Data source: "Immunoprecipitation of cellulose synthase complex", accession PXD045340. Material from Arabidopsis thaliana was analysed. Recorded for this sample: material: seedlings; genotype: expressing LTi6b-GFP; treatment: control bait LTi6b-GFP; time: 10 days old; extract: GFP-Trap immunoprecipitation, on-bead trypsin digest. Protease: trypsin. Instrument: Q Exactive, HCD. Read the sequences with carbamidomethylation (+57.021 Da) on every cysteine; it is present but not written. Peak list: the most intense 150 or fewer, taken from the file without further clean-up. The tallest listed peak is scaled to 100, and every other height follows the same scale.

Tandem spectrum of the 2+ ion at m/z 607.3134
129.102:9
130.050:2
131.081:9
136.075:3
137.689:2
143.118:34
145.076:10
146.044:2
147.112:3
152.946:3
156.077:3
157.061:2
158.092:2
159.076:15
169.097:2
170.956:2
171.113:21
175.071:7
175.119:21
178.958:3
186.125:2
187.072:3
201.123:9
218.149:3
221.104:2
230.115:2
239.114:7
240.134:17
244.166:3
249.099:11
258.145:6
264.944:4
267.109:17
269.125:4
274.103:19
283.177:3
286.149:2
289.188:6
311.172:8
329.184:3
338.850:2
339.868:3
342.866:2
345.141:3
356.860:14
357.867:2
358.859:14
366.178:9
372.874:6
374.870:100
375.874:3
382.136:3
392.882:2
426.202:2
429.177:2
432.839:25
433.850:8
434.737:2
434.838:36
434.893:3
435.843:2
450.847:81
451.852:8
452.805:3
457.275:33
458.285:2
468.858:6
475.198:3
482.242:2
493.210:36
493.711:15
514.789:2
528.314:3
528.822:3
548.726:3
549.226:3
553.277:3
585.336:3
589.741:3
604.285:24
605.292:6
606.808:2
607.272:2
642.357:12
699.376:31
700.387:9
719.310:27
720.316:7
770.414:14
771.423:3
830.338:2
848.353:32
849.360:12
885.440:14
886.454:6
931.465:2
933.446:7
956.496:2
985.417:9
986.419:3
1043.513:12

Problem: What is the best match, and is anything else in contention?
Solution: AVSADAGGGAPAAAK (prob. 99%)

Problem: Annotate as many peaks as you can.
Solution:
mz,ion
129.102,y1-H2O
143.118,a2
147.112,y1
171.113,b2
201.123,y2-NH3
218.149,y2
240.134,b3-H2O
258.145,b3
274.103,internal SAD
289.188,y3
311.172,b4-H2O
329.184,b4
345.141,internal SADA
426.202,b5-H2O
457.275,y5
528.314,y6
585.336,y7
642.357,y8
699.376,y9
770.414,y10
771.423,y10 iso1
885.440,y11
1043.513,y13

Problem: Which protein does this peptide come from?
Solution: Large ribosomal subunit protein uL10y (RPP0B, Q42112), residues 284 to 298 (not unique: other genes encoding it, 1).

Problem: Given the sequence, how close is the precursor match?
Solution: The mass error is +2.0 ppm, as the calculated m/z is 607.3122.

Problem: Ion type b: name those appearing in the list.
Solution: b2, b3 and b4.